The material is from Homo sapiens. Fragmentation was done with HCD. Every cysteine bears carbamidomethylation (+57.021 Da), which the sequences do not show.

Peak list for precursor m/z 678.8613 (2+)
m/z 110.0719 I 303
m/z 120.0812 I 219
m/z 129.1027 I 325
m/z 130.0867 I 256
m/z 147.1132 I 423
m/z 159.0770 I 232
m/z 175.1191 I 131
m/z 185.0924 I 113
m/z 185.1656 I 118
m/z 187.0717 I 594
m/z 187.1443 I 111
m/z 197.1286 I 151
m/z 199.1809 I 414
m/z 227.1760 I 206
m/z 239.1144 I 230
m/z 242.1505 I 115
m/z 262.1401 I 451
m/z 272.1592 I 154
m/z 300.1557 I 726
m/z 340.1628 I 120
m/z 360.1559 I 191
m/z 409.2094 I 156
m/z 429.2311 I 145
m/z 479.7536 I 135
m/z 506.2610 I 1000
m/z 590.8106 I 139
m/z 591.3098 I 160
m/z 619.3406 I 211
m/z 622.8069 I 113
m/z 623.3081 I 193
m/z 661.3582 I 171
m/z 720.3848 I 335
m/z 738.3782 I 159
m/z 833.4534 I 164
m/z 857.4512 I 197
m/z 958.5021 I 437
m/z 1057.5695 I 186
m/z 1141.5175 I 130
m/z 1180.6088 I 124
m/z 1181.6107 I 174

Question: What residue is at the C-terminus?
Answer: Lysine, i.e. K.

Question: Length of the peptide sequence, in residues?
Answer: 12 residues long.

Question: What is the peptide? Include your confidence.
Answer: DALVTHTLPFDK
Confidence in the match: 99%

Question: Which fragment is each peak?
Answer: 110.0719 is Imm-H; 120.0812 is Imm-F; 129.1027 is y1-H2O; 130.0867 is y1-NH3; 147.1132 is y1; 159.0770 is a2; 187.0717 is b2; 239.1144 is internal TH; 262.1401 is y2; 272.1592 is a3; 300.1557 is b3; 340.1628 is internal THT; 360.1559 is internal PFD; 409.2094 is y3; 429.2311 is y7^2+; 479.7536 is y8^2+; 506.2610 is y4; 619.3406 is y5; 738.3782 is b7; 833.4534 is b8-H2O; 857.4512 is y7; 958.5021 is y8; 1057.5695 is y9

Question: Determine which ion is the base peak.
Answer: The ion y4 accounts for m/z 506.2610: the last 4 residues (PFDK), charge 1+.

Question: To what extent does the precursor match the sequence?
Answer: The calculated m/z equals 678.8615; accordingly, the error equals -0.3 ppm.

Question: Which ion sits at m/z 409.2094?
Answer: What appears at m/z 409.2094 is y3, namely the last 3 residues (FDK), charge 1+.